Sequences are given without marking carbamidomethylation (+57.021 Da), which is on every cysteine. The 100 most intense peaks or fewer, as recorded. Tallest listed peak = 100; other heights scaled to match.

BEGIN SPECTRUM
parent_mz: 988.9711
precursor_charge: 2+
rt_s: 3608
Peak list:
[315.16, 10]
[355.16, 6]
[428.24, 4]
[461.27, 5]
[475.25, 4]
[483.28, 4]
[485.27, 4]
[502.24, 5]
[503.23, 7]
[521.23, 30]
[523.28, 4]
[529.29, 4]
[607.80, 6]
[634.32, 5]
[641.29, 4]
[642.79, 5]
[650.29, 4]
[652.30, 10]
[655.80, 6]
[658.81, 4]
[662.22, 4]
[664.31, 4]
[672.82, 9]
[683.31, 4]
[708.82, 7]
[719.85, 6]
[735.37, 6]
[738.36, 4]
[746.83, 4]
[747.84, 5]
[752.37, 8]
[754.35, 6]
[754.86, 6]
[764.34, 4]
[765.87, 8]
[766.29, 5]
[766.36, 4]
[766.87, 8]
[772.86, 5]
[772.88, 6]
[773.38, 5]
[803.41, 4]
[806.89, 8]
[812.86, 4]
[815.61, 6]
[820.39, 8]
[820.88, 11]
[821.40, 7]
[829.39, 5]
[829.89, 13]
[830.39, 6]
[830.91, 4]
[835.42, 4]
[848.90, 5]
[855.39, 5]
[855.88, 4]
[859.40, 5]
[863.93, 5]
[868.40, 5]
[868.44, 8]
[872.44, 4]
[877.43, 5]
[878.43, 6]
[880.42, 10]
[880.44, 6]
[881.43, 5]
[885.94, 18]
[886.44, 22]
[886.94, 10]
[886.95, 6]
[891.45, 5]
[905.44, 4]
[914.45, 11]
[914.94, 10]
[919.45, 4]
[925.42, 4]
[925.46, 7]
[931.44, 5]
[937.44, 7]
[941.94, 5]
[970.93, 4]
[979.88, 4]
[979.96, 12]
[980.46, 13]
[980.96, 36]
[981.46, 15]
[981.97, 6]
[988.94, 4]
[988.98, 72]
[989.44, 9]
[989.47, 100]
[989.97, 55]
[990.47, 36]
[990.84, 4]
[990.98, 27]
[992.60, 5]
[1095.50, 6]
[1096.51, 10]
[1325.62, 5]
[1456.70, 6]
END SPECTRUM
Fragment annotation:
ion	m/z
y5	521.23
y6 +I	634.32
y7 +T	735.37
y16^2+	868.40
b6	752.37
b7 +Q	880.44
b8 +G	937.44
b10 +GT	1095.50
b13 +FTI	1456.70
b15^2+ +SN	829.39
b16^2+ +L	885.94
b17^2+ +G	914.45
y5-18	503.23
y16-18^2+	859.40
b8-18	919.45
b12-18	1325.62
b13-18^2+	719.85
b15-18^2+	820.39
b15-17^2+	820.88
b16-17^2+	877.43
b17-18^2+	905.44
parent-18^2+	979.96
parent^2+	988.98
int(ISN)	315.16
b7 isotope	881.43
b16^2+ isotope	886.44
b16^2+ 2nd isotope	886.94
parent-18^2+ isotope	980.46
parent^2+ isotope	989.47
parent^2+ 2nd isotope	989.97
parent^2+ 3rd isotope	990.47
Top candidate: LQPHEFQGGTFTISNLGM 99%
Error: -9.4 ppm
Termini: one end was not made by the enzyme
Order taken from the database: L1-Q2, P3-F6, G9-T10, S14-N15

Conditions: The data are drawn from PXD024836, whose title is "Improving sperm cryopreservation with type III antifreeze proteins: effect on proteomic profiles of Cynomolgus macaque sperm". Sample conditions: organism: Macaca fascicularis; material: sperm. Protease used: trypsin. Measured on timsTOF Pro.